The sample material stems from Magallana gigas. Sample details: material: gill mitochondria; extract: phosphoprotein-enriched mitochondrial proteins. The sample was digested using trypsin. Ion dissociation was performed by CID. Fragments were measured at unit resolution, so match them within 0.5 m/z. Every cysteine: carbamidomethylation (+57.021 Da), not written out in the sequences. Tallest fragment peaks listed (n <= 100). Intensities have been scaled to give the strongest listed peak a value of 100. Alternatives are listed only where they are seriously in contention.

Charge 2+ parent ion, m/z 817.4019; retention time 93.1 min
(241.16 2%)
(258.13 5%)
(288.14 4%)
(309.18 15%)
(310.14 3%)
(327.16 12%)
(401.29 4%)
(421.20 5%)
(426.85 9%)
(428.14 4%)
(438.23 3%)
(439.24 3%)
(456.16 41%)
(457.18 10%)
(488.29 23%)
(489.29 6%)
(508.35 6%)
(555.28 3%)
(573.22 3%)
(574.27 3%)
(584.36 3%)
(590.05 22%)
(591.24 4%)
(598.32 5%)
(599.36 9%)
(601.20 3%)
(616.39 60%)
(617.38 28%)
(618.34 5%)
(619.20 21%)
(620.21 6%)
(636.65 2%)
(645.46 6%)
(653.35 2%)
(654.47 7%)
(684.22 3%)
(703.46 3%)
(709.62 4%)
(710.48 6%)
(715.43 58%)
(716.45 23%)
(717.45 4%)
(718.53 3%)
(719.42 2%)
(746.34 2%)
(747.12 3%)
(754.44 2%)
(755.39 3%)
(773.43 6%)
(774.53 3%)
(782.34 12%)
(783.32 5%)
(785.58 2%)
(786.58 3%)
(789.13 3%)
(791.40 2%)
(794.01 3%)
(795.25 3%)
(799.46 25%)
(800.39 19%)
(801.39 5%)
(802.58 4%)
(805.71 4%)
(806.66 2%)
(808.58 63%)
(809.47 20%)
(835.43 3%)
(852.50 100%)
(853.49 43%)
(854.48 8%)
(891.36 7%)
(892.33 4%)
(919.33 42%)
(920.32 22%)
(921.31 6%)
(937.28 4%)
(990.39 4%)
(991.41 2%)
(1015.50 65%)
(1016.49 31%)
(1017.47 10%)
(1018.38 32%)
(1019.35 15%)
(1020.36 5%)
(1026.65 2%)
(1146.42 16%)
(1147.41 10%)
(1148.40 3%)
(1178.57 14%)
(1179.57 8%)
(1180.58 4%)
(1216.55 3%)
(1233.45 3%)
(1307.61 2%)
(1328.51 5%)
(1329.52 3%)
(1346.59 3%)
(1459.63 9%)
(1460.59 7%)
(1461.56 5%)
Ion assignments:
288.14 → y2
401.29 → y3
488.29 → y4
616.39 → y5
715.43 → y6
852.50 → y7
426.85 → y7(2+)
1015.50 → y8
1178.57 → y9
590.05 → y9(2+)
1307.61 → y10
327.16 → b3
456.16 → b4
619.20 → b5
782.34 → b6
919.33 → b7
1018.38 → b8
1146.42 → b9
1233.45 → b10
1346.59 → b11
1459.63 → b12
598.32 → y5-H2O
599.36 → y5-NH3
835.43 → y7-NH3
309.18 → b3-H2O
438.23 → b4-H2O
601.20 → b5-H2O
1216.55 → b10-NH3
1328.51 → b11-H2O
428.14 → a4
891.36 → a7
990.39 → a8
808.58 → parent-H2O(2+)
457.18 → b4+i
489.29 → y4+i
617.38 → y5+i
620.21 → b5+i
716.45 → y6+i
783.32 → b6+i
853.49 → y7+i
920.32 → b7+i
1016.49 → y8+i
1019.35 → b8+i
1147.41 → b9+i
1179.57 → y9+i
1460.59 → b12+i
Sequences that fit:
* [Gln->pyro-Glu]-QSQEYYHVQSLIR (high, 99%)
Calculated mass: 1632.7896 Da
Error: -0.2 ppm
Explained intensity: 78%
Cleavages seen: 10 of 12
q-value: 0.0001
Residues the ladder does not order: Q1-Q3